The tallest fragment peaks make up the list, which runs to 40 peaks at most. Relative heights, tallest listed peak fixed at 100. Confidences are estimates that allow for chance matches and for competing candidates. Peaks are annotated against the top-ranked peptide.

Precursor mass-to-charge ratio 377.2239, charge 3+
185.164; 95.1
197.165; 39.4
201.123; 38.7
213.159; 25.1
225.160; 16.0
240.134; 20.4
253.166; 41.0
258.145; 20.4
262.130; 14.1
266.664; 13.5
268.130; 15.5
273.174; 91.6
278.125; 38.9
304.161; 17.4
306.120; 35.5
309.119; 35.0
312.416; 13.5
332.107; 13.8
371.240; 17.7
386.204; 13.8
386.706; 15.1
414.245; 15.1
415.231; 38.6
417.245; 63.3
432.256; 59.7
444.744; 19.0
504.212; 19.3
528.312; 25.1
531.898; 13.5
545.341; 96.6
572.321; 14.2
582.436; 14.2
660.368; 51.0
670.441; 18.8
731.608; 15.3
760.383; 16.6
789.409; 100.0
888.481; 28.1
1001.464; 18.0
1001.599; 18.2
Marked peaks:
| m/z | ion |
|---|---|
| 185.164 | LV-CO internal |
| 213.159 | LV internal |
| 225.160 | b2-NH3 |
| 258.145 | y2-H2O |
| 273.174 | y4^2 |
| 386.204 | y6-H2O^2 |
| 414.245 | y3-H2O |
| 415.231 | y3-NH3 |
| 432.256 | y3 |
| 444.744 | y7^2 |
| 528.312 | y4-NH3 |
| 545.341 | y4 |
| 660.368 | y5 |
| 789.409 | y6 |
| 888.481 | y7 |
Likeliest peptide: KLVEDIREK
Probability: 0.99
Formula: C49H88N14O16
Monoisotopic mass: 1128.6503 Da
Intensity explained: 54%
Cleavages seen: 5 of 8
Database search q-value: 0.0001
Protein: Signal recognition particle protein (ffh, Q8KD87)
Position in protein: 50-58
Species: Chlorobaculum tepidum
Measured neutral mass: 1128.650 Da
Residues the ladder does not order: K1-L2, R7-K9

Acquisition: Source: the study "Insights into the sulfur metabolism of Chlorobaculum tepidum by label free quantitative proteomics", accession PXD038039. Derived from Chlorobaculum tepidum TLS. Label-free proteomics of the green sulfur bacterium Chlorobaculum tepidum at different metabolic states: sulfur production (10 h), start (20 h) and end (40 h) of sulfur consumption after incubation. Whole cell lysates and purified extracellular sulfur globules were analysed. Experimental condition: material: whole cell lysate; time: 20 hours post incubation. Digestion protease: trypsin. Fragmentation was done with HCD.